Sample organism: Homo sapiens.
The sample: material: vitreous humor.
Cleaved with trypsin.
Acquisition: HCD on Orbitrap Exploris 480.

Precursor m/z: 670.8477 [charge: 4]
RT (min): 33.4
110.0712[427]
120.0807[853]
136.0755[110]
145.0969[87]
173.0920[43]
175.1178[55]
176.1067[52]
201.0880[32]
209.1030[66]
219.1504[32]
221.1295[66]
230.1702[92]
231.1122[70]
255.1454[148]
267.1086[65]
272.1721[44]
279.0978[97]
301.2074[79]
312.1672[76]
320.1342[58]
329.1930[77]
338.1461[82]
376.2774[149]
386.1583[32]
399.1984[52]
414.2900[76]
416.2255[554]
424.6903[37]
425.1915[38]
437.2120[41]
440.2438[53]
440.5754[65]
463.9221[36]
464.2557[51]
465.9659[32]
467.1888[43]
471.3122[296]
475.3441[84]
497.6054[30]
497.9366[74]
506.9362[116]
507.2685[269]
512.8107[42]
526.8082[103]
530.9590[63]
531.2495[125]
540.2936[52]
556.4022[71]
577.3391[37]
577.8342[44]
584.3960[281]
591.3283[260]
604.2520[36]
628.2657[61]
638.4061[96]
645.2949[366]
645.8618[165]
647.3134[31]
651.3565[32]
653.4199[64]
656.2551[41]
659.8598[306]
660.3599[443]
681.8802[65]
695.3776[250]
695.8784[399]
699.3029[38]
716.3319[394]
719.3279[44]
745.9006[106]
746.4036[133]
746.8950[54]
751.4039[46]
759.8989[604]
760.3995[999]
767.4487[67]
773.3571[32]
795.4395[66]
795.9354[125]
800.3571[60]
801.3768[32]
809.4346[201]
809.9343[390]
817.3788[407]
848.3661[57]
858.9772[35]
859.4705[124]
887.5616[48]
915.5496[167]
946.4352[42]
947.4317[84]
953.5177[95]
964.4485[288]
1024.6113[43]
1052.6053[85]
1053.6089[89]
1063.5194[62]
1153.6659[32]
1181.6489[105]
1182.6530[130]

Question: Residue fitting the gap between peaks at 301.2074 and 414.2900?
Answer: The peaks are 113.0826 apart, matching leucine or isoleucine (L/I) with residue mass 113.0841.

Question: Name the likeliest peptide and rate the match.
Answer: [+229.1629]-ALGISPFHEHAEVVFTANDSGPR
Estimated probability: 99%

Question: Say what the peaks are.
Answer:
m/z 760.3995: b12(2+) 13C
m/z 120.0807: F immonium
m/z 759.8989: b12(2+)
m/z 416.2255: y4
m/z 660.3599: b10(2+) 13C
m/z 110.0712: H immonium
m/z 817.3788: y8
m/z 695.8784: b11(2+) 13C
m/z 716.3319: y7
m/z 809.9343: b13(2+) 13C
m/z 645.2949: y6
m/z 659.8598: b10(2+)
m/z 471.3122: b3
m/z 964.4485: y9
m/z 584.3960: b4
m/z 591.3283: b9(2+)
m/z 695.3776: b11(2+)
m/z 809.4346: b13(2+)
m/z 915.5496: b7
m/z 255.1454: y2-17
m/z 1182.6530: b9 13C
m/z 531.2495: y5
m/z 506.9362: b12(3+)
m/z 1181.6489: b9
m/z 526.8082: b8(2+)
m/z 230.1702: intact tag
m/z 1053.6089: b8 13C
m/z 145.0969: TA-28 internal
m/z 1052.6053: b8
m/z 947.4317: y9-17
m/z 338.1461: EHA internal
m/z 301.2074: b1
m/z 329.1930: y3
m/z 312.1672: y3-17
m/z 414.2900: b2
m/z 556.4022: a4
m/z 209.1030: HA internal
m/z 440.5754: b10(3+) 13C
m/z 267.1086: HE internal
m/z 653.4199: b5-18
m/z 1063.5194: y10
m/z 628.2657: y6-17
m/z 800.3571: y8-17
m/z 320.1342: EHA-18 internal
m/z 175.1178: y1
m/z 440.2438: b10(3+)
m/z 399.1984: y4-17
m/z 464.2557: b11(3+) 13C
m/z 887.5616: a7
m/z 272.1721: y2
m/z 719.3279: PFHEHA internal
m/z 1024.6113: a8
m/z 467.1888: EHAE internal
m/z 173.0920: TA internal
m/z 946.4352: y9-18
m/z 437.2120: HAEV internal
m/z 699.3029: y7-17
m/z 463.9221: b11(3+)
m/z 201.0880: AE internal

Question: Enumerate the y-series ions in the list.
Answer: y1, y2, y3, y4, y5, y6, y7, y8, y9 and y10.